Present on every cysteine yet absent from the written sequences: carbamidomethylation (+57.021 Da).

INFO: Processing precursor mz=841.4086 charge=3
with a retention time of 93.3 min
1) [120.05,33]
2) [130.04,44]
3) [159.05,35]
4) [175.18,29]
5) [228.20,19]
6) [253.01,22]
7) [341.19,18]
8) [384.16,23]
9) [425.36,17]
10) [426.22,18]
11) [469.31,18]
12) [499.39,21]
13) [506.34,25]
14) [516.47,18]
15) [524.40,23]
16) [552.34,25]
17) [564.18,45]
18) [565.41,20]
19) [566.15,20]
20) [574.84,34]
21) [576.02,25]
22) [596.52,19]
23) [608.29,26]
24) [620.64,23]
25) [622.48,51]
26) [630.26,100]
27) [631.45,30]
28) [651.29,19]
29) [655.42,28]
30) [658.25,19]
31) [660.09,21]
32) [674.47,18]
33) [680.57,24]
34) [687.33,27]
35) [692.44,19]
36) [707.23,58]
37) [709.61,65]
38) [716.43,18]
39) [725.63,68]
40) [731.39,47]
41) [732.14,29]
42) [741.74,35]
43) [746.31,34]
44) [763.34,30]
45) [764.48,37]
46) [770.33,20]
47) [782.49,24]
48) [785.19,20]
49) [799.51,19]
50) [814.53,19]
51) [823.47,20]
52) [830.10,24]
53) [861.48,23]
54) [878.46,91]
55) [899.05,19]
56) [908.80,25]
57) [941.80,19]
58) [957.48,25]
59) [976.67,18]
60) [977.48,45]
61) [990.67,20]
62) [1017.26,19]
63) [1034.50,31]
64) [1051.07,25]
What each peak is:
imm. F	120.05
imm. W	159.05
y1	175.18
b2	253.01
b8(2+)	524.40
b9(2+)	574.84
y5	630.26
b5	707.23
b12(2+)	709.61
y6	731.39
b14-H2O(2+)	764.48
b7 or y7-NH3	861.48
y7	878.46
y17(2+)	908.80
y8	977.48
y9	1034.50
b19-H2O(2+)	1051.07
Top candidate: DHYYQPGWTLVGAGVFTPEQTR
Conf.: confident
Next best: none
Molecular formula: C116H164N30O34
Calculated mass: 2521.2026 Da
Precursor mass error: +0.5 ppm
Share of listed intensity explained: 38%
Cleavages seen: 11 of 21
Source protein: NAD(P)/FAD-dependent oxidoreductase (HKX05_19345, A0A7Y7QZJ6)
Location: 38-59

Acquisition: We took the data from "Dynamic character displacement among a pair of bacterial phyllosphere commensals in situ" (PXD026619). Species listed for the study: Rhizobium sp. Leaf68 and Sphingomonas sp. Leaf257. Enzymatic digestion was performed using trypsin. Acquired on Orbitrap Fusion with HCD. Expect fragment mass errors of up to 0.5 m/z.